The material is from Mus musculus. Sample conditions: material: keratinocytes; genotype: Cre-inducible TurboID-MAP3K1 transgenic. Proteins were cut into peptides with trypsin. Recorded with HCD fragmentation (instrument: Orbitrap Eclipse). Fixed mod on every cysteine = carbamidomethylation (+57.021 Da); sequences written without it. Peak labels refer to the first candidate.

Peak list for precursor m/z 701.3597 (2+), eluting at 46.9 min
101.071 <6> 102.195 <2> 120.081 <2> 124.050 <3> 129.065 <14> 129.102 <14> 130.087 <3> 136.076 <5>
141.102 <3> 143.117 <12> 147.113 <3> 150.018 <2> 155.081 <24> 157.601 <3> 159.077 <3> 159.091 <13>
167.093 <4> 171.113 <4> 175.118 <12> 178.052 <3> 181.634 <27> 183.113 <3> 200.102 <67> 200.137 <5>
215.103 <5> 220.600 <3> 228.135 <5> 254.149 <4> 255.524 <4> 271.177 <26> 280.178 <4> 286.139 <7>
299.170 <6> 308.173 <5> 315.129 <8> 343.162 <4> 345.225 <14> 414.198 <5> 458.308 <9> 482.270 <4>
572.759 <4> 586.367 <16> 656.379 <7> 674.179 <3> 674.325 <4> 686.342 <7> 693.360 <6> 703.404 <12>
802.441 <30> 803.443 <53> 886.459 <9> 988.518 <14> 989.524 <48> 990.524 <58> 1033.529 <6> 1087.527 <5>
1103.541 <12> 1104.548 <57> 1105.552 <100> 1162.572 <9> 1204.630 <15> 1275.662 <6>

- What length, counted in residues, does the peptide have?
  Residue count: 13.

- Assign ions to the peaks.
  175.118 y1 +R, 345.225 y3 +GL, 458.308 y4 +L, 586.367 y5 +Q, 802.441 y7 +TD, 988.518 y8 +W, 1103.541 y9 +D, 129.065 b2 +AG, 200.102 b3 +A, 299.170 b4 +V, 414.198 b5 +D, 271.177 y2-NH3, 101.071 a2, 228.135 int. GAV, 286.139 int. AVD, 343.162 int. GAVD, 159.091 immonium W

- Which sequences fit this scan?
  * AGAVDWTDQLGLR [0.99]

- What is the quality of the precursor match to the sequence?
  With a calculated m/z of 701.3597, the error comes to 0.0 ppm.

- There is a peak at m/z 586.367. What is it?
  You are looking at y5 at m/z 586.367, which corresponds to the last 5 residues (QLGLR), charge 1+.

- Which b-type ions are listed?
  b2, b3, b4 and b5.